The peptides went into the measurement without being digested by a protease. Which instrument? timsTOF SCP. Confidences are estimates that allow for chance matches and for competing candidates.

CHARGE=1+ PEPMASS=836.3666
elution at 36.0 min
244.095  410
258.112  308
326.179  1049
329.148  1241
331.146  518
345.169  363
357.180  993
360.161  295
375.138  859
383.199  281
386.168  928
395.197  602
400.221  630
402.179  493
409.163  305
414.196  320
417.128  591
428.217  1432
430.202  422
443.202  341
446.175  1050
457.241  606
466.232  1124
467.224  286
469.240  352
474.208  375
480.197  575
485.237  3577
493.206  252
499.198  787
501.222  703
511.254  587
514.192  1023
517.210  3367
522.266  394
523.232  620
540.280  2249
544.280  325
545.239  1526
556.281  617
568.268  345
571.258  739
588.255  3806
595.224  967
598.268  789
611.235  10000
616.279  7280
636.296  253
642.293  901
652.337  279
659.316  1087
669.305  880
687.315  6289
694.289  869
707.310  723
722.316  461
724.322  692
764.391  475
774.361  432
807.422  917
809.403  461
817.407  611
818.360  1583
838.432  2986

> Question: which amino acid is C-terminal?
Methionine (M)

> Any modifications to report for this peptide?
No, none to report.

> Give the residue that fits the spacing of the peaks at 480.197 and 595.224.
It works out to 115.027, which fits aspartate (D) (residue mass 115.027).

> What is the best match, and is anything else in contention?
AAVDAGMAM - 0.99

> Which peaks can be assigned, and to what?
616.28 (b7), 687.32 (b8), 485.24 (b6), 818.36 (prec-H2O), 428.22 (b5), 659.32 (a8), 357.18 (b4), 595.22 (y6), 669.31 (b8-H2O), 694.29 (y7), 375.14 (internal DAGM), 598.27 (b7-H2O), 400.22 (a5), 457.24 (a6), 480.20 (y5), 331.15 (internal AGMA), 244.10 (internal DAG), 409.16 (y4), 467.22 (b6-H2O)

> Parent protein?
Polypyrimidine tract-binding protein 1 (PTBP1, P26599), residues 169 to 177.

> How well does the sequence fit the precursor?
That is an error of +3.0 ppm, since the calculated m/z is 836.3641.

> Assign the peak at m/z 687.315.
m/z 687.315 = b8; the first 8 residues (AAVDAGMA), charge 1+.